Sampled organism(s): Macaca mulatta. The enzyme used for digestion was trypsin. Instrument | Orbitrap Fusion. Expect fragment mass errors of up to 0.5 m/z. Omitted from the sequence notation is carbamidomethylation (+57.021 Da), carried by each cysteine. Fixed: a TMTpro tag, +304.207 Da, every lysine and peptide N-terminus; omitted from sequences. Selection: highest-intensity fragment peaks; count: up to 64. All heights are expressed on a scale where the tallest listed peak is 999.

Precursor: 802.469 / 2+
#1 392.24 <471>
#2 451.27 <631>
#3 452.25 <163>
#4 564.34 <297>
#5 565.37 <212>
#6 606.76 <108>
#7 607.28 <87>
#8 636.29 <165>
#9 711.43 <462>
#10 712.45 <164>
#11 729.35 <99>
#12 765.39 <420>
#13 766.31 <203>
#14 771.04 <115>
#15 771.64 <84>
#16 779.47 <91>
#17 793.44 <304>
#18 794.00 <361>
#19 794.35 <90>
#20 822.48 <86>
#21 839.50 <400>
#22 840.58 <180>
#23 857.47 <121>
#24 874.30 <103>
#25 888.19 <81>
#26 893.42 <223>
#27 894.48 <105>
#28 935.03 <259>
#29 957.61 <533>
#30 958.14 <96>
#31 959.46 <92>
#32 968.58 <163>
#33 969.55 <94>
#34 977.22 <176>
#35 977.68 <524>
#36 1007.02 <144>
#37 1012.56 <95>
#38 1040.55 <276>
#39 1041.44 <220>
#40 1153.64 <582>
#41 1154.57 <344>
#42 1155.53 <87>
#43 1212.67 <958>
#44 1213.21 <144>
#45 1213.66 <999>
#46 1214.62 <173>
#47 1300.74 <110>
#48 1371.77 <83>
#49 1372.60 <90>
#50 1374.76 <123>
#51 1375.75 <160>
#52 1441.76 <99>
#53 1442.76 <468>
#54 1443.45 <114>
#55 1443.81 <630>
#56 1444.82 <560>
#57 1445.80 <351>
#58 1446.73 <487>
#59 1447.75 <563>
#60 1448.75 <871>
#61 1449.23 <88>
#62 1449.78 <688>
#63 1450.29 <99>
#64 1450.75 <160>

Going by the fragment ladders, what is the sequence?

In neutral form, the 2+ precursor at m/z 802.469 has a mass of 1602.923 Da.

y fragments, read from the C-terminus, starting with one water and one proton (19.018):
y1 451.27: +432.25 = K(+304.21)
y2 564.34: +113.07 = L/I
y3 711.43: +147.09 = F
y4 839.50: +128.07 = Q
y5 968.58: +129.08 = E
y7 1212.67: +244.09 = maybe D + E, or F + P, or L/I + M, or M(+15.99) + P; order not shown
How far from the last y ion to MH+? 391.26 = S with the terminal +304.21

b series | from N-terminus | start H+ (1.007):
b1 392.24: +391.23 = S with the terminal +304.21
b3 636.29: +244.05 = maybe D + E, or F + P, or L/I + M, or M(+15.99) + P; order not shown
b4 765.39: +129.10 = E
b5 893.42: +128.03 = Q
b6 1040.55: +147.13 = F
b7 1153.64: +113.09 = L/I
Going from the last b ion to the whole peptide (MH+ minus water): 432.28 = K(+304.21)

That gives S{244.05}EQFLK; these steps do not settle the rest. L stands for leucine or isoleucine, which have the same mass.

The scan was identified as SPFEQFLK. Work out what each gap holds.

244.05: PF, 244.121 by calculation
Its calculated mass is 1602.927 Da, and the precursor gives 1602.923.

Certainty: 0.99
Identified fragments:
* 451.27 = y1 +K
* 564.34 = y2 +L
* 711.43 = y3 +F
* 839.50 = y4 +Q
* 968.58 = y5 +E
* 1212.67 = y7 +PF
* 606.76 = y7++
* 392.24 = b1 +S
* 636.29 = b3 +PF
* 765.39 = b4 +E
* 893.42 = b5 +Q
* 1040.55 = b6 +F
* 1153.64 = b7 +L
* 822.48 = y4-NH3
* 793.44 = precursor-H2O++
* 452.25 = y1 13C
* 712.45 = y3 13C
* 766.31 = b4 13C
* 840.58 = y4 13C
* 894.48 = b5 13C
* 969.55 = y5 13C
* 1041.44 = b6 13C
* 1154.57 = b7 13C